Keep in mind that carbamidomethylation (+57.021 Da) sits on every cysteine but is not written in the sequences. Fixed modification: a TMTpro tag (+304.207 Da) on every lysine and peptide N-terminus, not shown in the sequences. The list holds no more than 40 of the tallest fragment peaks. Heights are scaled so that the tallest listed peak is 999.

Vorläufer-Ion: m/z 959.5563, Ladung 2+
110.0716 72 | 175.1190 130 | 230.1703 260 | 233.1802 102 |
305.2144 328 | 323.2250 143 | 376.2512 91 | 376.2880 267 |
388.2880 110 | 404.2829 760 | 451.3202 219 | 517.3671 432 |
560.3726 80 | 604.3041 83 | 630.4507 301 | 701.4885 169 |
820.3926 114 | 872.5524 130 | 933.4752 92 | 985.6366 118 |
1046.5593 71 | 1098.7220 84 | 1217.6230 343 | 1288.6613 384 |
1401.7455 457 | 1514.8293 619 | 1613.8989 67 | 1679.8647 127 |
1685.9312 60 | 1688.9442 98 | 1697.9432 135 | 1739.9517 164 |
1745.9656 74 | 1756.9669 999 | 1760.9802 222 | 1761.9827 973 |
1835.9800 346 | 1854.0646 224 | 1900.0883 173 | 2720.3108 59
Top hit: VILAGNLLSQNTQSR (confidence 99%)
Modified residues: only the fixed ones
Molecular formula: C76[13C]7H145N23[15N]2O26
Theoretical neutral mass: 1917.0968 Da
Mass error: +0.6 ppm
Matched intensity: 50%
From protein: DNA polymerase delta subunit 2 (POLD2, A0A9F2Q2K0)
Position in protein: 241-255
Neutral mass: 1917.098 Da
Stretches of unproven order: G5-N6, S9-S14
Fragment matches: [(175.1190, "y1"), (305.2144, "cleaved tag"), (376.2880, "a1"), (404.2829, "b1"), (517.3671, "b2"), (630.4507, "b3"), (701.4885, "b4"), (820.3926, "y7"), (872.5524, "b6"), (933.4752, "y8"), (985.6366, "b7"), (1046.5593, "y9"), (1098.7220, "b8"), (1217.6230, "y11"), (1288.6613, "y12"), (1401.7455, "y13"), (1514.8293, "y14")]

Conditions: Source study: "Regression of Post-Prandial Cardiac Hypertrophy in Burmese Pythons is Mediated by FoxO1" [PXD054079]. Derived from Python bivittatus. Digestion protease: trypsin. The data come from Q Exactive HF-X. Processing: isotope clusters collapsed and converted to charge 1; other peaks left as measured.